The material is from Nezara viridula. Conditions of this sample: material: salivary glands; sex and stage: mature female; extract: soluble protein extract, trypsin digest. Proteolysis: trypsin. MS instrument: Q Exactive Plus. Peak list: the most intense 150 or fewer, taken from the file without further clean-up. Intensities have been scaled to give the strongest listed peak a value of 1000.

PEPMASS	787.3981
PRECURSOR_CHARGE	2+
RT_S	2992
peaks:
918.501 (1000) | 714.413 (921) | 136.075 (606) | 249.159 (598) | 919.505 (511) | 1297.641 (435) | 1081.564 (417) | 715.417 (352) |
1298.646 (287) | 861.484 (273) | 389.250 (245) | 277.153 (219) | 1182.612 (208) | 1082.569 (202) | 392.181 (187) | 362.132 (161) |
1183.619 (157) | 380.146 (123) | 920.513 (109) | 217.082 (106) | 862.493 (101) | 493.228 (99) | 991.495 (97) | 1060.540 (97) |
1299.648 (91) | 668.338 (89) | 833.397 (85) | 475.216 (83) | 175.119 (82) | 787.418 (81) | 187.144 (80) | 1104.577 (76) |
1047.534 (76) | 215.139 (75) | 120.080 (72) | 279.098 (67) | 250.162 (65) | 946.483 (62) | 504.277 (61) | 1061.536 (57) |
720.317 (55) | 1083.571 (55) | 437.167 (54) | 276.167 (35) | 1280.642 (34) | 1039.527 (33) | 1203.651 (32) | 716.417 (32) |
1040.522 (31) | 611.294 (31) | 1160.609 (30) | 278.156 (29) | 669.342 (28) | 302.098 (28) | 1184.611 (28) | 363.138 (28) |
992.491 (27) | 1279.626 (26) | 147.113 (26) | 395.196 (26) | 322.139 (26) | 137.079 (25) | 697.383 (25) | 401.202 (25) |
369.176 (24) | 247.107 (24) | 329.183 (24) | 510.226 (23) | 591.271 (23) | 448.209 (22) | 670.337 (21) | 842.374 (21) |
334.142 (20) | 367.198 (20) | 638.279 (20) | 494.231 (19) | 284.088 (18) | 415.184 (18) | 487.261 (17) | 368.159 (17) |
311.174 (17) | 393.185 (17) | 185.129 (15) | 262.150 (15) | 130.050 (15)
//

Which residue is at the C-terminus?
Arginine [R].

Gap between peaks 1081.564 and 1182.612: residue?
Measured gap 101.048 versus residue mass 101.048: a match to threonine (T).

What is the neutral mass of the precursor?
First m/z − 1.00728, then × 2: 1572.782 Da.

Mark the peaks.
175.119 (y1 +R), 276.167 (y2 +T), 389.250 (y3 +L), 504.277 (y4 +D), 714.413 (y6 +PL), 861.484 (y7 +F), 918.501 (y8 +G), 1081.564 (y9 +Y), 1182.612 (y10 +T), 1297.641 (y11 +D), 277.153 (b2 +LY), 392.181 (b3 +D), 493.228 (b4 +T), 697.383 (y6-NH3), 1279.626 (y11-H2O), 475.216 (b4-H2O), 638.279 (b5-H2O), 842.374 (b7-H2O), 249.159 (a2), 187.144 (LT-CO internal), 215.139 (LT internal), 217.082 (DT internal), 279.098 (YD internal), 322.139 (TYG internal), 362.132 (YDT-H2O internal), 368.159 (YGF internal), 380.146 (YDT internal), 437.167 (DTYG internal), 120.080 (imm(F)), 136.075 (imm(Y)), 137.079 (imm(Y) iso1), 250.162 (a2 iso1), 278.156 (b2 iso1), 363.138 (YDT-H2O internal iso1), 393.185 (b3 iso1), 494.231 (b4 iso1), 715.417 (y6 iso1), 716.417 (y6 iso2), 862.493 (y7 iso1), 919.505 (y8 iso1), 920.513 (y8 iso2), 1082.569 (y9 iso1), 1083.571 (y9 iso2), 1183.619 (y10 iso1), 1298.646 (y11 iso1), 1299.648 (y11 iso2)

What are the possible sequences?
LYDTYGFPLDLTR
Confidence in the match: very strong

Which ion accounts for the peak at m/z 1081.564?
The peak at m/z 1081.564 comes from y9, that is, the last 9 residues (YGFPLDLTR), charge 1+.

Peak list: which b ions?
b2, b3 and b4.

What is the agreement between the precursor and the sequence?
Calculation gives m/z 787.3985, hence an error of -0.5 ppm.

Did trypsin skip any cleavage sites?
No, none.